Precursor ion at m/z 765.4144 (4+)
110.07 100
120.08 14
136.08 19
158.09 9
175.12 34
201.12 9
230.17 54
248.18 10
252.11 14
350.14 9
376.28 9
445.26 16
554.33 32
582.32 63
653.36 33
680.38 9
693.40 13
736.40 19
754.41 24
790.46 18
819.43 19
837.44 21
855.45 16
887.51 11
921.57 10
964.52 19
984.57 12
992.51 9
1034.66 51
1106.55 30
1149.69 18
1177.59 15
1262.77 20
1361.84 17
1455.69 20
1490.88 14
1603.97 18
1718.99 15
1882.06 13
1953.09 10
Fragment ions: {"y1": 175.12, "y5": 921.57, "y6": 1034.66, "y7": 1149.69, "y8": 1262.77, "y9": 1361.84, "y10": 1490.88, "y11": 1603.97, "y12": 1718.99, "y13": 1882.06, "y14": 1953.09, "b2": 445.26, "b3": 582.32, "b4": 653.36, "b5": 754.41, "b6": 855.45, "b7": 992.51, "b8": 1106.55, "b9": 1177.59, "b11": 1455.69, "y1-17": 158.09, "b5-18": 736.40, "b6-18": 837.44, "a3": 554.33, "a7": 964.52, "int(HN)": 252.11, "int(AYD)": 350.14, "imm. H": 110.07, "imm. F": 120.08, "imm. Y": 136.08, "intact tag": 230.17}
Assignment: (+229.16)-NTHATTHNAYDLEVIDIFK(+229.16)IER
Probability: 0.99
Competing matches: nothing close
Modified residues: a TMT 6/10/11-plex tag on the N-terminus and a TMT 6/10/11-plex tag on K19
Chemical formula: C131[13C]8H218N34[15N]2O41
Calculated monoisotopic mass: 3057.6289 Da
Error: -0.1 ppm
Intensity explained: 87%
Bonds covered: 17 of 21
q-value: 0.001
Observed mass: 3057.628 Da

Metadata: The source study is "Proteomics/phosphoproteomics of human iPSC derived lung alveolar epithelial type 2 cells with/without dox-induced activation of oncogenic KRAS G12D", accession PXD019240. Sample source (organism): Homo sapiens. Recorded for this sample: strain: iPSC line with NKX2-1 GFP and SFTPC tdTomato reporters; material: iPSC-derived alveolar epithelial type 2 cells; genotype: doxycycline-inducible KRAS G12D in AAVS1; extract: whole proteome; tmt mix: doxycycline vs vehicle. Digestion enzyme: trypsin. Spectra from Q Exactive HF-X. Multiply charged fragments may be listed at their singly charged m/z, since the data were charge-deconvoluted.